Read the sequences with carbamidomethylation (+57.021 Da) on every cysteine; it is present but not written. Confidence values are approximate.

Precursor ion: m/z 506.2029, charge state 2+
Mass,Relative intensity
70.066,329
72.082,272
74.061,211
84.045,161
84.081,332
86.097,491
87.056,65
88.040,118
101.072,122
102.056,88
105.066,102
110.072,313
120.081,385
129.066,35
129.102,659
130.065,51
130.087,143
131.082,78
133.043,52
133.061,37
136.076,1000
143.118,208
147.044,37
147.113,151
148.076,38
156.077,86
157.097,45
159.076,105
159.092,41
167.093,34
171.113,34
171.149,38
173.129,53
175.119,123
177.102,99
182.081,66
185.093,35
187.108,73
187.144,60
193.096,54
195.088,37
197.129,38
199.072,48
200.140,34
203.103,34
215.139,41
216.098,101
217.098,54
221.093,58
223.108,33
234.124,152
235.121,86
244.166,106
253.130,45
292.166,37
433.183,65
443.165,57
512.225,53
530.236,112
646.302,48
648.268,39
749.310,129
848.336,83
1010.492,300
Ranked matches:
1. YGTCPHGGY: 0.70
Neutral mass: 1010.391 Da
Annotated peaks: imm. P 70.066, imm. T 74.061, imm. H 110.072, imm. C(cam) 133.043, imm. Y 136.076, y1 182.081, a2 193.096, y4++ 217.098, b2 221.093, y4 433.183, y5 530.236, y8 848.336

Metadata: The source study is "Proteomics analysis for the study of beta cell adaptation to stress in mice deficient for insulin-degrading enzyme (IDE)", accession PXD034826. Origin (species): Mus musculus. Sample details: strain: NOD; material: pancreatic islets. Proteins were proteolysed with trypsin. The data come from timsTOF. Multiply charged fragments may be listed at their singly charged m/z, since the data were charge-deconvoluted.